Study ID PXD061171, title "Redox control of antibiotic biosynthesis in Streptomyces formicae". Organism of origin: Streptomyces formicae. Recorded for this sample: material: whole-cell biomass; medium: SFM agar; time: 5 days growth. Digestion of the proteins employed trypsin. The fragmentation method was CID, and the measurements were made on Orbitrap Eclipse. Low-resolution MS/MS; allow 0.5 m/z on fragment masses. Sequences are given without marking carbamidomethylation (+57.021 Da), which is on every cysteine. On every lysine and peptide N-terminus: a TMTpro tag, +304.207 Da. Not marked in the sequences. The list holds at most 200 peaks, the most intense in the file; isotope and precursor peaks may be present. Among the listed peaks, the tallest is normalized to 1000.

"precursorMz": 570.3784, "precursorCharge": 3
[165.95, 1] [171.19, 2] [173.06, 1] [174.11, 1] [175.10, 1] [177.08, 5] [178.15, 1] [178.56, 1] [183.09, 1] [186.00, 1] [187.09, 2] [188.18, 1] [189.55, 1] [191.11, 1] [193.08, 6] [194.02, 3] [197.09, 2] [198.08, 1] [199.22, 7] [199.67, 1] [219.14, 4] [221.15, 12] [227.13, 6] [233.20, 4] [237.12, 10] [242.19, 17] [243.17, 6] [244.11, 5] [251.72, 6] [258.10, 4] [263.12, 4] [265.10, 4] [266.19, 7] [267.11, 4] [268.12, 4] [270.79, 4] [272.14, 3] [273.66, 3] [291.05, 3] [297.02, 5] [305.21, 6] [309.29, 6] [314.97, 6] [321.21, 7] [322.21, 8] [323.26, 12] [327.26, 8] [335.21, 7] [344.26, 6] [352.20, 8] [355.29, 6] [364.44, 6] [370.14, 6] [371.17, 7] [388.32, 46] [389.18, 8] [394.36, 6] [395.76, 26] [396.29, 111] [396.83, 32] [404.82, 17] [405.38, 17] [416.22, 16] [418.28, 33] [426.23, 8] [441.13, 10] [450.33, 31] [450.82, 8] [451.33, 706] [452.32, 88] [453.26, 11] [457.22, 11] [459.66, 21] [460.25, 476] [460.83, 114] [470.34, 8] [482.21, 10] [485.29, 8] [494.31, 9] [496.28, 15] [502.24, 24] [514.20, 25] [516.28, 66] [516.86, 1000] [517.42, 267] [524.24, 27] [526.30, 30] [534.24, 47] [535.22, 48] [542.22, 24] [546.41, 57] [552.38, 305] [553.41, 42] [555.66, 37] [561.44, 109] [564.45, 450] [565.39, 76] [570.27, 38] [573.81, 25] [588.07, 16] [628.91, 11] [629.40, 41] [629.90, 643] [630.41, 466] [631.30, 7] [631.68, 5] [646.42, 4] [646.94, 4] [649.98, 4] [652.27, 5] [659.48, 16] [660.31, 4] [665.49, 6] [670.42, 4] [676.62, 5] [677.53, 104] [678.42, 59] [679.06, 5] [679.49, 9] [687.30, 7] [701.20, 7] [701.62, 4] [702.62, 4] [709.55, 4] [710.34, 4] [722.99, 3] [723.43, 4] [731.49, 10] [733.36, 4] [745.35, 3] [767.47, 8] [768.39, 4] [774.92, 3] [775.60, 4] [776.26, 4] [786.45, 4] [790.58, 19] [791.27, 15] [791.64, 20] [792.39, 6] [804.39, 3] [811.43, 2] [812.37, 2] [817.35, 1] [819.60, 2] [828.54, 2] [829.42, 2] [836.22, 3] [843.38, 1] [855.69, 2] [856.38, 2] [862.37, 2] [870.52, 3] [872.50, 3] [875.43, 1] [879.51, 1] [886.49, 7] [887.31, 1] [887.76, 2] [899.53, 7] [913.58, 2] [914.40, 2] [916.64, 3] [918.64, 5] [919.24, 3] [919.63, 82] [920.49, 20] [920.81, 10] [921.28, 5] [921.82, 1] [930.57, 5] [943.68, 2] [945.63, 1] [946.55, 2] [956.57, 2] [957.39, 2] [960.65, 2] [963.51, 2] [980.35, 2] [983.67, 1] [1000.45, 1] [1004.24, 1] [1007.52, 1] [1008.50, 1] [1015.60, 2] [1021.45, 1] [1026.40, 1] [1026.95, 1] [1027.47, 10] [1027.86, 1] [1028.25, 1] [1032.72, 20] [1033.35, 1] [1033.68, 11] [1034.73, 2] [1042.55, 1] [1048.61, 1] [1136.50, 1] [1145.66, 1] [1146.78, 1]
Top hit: IPYLQLLLK [0.99]
PTMs: only the fixed ones
Elemental formula: C71[13C]14H143N13[15N]4O18
Monoisotopic mass: 1708.1148 Da
Precursor mass error: -0.8 ppm
Explained intensity: 57%
Bonds covered: 5 of 8
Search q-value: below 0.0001
Source protein: Putative DNA-binding protein (KY5_1915c, A0A291Q621)
Protein positions: 56-64
Protein's organism: Streptomyces formicae
Neutral mass: 1708.113 Da
Order taken from the database: P2-Q5
Marked peaks:
395.76,y4^2
418.28,b1
451.33,y1
452.32,y1 13C
460.25,b5^2 or y5^2
516.86,b6^2 or y6^2
546.41,y2-H2O
564.45,y2
565.39,y2 13C
629.90,b8^2
677.53,y3
919.63,b5
920.49,b5 13C